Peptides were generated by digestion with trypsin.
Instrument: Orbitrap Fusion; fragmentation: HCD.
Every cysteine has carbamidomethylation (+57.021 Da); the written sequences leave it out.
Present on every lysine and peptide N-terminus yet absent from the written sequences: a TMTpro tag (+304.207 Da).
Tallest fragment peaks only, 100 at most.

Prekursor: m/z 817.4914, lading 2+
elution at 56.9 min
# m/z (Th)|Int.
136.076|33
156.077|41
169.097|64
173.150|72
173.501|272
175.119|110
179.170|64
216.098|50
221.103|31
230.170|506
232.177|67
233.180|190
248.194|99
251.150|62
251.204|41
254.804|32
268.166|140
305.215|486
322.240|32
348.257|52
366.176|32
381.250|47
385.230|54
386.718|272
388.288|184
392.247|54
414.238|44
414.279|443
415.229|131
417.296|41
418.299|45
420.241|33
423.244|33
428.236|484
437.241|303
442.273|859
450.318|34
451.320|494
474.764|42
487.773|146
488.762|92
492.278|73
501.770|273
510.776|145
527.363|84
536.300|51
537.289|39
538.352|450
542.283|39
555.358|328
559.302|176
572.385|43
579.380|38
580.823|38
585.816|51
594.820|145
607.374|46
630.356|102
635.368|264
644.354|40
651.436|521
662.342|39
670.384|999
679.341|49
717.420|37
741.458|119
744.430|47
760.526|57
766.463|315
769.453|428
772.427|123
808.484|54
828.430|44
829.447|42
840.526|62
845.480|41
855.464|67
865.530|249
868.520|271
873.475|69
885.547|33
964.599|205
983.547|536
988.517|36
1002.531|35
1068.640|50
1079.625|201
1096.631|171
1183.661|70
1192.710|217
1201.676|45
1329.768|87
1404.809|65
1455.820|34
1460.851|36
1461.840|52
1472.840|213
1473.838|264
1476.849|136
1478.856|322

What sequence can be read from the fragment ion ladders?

Precursor: m/z 817.4914; charge: 2+; neutral mass: 1632.968 Da.

From a start of water plus a proton (19.018), the y ions read from the C-terminal end:
y1 451.320: +432.302 = K(+304.21)
y2 538.352: +87.032 = S
y3 651.436: +113.084 = L/I
y4 766.463: +115.027 = D
y5 865.530: +99.067 = V
y6 964.599: +99.069 = V
y7 1079.625: +115.026 = D
y8 1192.710: +113.085 = L/I
Remaining mass between the last y ion and MH+: 441.27 = H with the terminal +304.21

b series, N-terminal residue first, counted from a proton (1.007):
b1 442.273: +441.266 = H with the terminal +304.21
b2 555.358: +113.085 = L/I
b3 670.384: +115.026 = D
b4 769.453: +99.069 = V
b5 868.520: +99.067 = V
b6 983.547: +115.027 = D
b7 1096.631: +113.084 = L/I
b8 1183.661: +87.030 = S
Last b ion to MH+ minus water: 432.30 = K(+304.21)

The matched sequence, HLDVVDLSK, has a theoretical mass of 1632.970 Da. These steps cannot tell L from I.

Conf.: firm, 99%
Marked peaks:
intact tag 305.215
b(4)++ 385.230
a(1)+ 414.279
b(1)+ 442.273
y(1)+ 451.320
b(6)++ 492.278
a(2)+ 527.363
y(2)+ 538.352
b(2)+ 555.358
y(3)+ 651.436
b(3)+ 670.384
a(4)+ 741.458
y(4)+ 766.463
b(4)+ 769.453
parent-H2O++ 808.484
a(5)+ 840.526
y(5)+ 865.530
b(5)+ 868.520
y(6)+ 964.599
b(6)+ 983.547
a(7)+ 1068.640
y(7)+ 1079.625
b(7)+ 1096.631
b(8)+ 1183.661
y(8)+ 1192.710